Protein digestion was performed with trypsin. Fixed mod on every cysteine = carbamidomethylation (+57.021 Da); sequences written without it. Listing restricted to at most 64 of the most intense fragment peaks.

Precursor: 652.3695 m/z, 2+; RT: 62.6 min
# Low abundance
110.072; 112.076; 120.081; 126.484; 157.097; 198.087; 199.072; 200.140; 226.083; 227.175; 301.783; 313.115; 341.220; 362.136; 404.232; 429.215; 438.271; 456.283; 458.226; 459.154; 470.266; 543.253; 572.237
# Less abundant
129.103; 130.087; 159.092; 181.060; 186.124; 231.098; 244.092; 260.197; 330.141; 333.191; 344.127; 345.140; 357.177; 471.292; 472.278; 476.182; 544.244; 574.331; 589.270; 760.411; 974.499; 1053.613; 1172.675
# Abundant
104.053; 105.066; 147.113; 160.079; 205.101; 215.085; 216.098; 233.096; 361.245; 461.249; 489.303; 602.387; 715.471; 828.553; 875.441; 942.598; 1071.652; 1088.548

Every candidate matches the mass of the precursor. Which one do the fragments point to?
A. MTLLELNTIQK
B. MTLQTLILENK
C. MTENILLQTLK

Answer: C (MTENILLQTLK).

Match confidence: confident
What each peak is:
- 147.11: y1
- 260.20: y2
- 361.25: y3
- 489.30: y4
- 602.39: y5
- 715.47: y6
- 828.55: y7
- 942.60: y8
- 1071.65: y9
- 1172.68: y10
- 233.10: b2
- 362.14: b3
- 476.18: b4
- 589.27: b5
- 129.10: y1-H2O
- 130.09: y1-NH3
- 471.29: y4-H2O
- 472.28: y4-NH3
- 215.09: b2-H2O
- 344.13: b3-H2O
- 459.15: b4-NH3
- 572.24: b5-NH3
- 205.10: a2
- 226.08: int EN-H2O
- 227.18: int IL
- 231.10: int TE
- 244.09: int EN
- 341.22: int NIL
- 345.14: int TEN
- 357.18: int ENI
- 456.28: int LLQT
- 458.23: int TENI
- 104.05: immonium M
Likely co-fragmented peptide: SQNVDWLGAWK [z=2] - b2 216.10, b3 330.14, y2 333.19, y3 404.23, y4 461.25, y5 574.33, y6 760.41, y7 875.44, y9 1088.55